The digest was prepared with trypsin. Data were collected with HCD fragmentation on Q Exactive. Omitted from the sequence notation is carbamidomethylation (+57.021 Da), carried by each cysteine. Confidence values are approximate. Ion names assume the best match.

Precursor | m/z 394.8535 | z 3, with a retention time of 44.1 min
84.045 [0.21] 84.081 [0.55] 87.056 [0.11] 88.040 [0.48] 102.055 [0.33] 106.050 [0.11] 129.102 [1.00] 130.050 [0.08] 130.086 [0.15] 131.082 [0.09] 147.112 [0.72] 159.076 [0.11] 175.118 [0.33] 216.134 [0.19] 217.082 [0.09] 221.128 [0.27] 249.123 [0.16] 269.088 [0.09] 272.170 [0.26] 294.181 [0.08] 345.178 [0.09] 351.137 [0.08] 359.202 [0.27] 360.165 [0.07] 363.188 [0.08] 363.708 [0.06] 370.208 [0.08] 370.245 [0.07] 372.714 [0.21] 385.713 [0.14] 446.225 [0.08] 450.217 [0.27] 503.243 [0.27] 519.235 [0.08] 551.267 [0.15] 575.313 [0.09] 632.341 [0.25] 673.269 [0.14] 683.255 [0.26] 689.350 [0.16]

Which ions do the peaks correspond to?
106.050	y1 +S
363.188	y3 +KE
450.217	y4 +S
551.267	y5 +T
216.134	b2 +KS
503.243	b5 +ATD
88.040	y1-18
217.082	y2-18
345.178	y3-18
370.208	b4-18
446.225	internal ETSK
84.045	immonium E-18
84.081	immonium K-17
102.055	immonium E

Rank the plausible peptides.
{"KSATDETSKES": 0.99}

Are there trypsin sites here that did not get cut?
The number of missed sites is 2: after K1 and K9.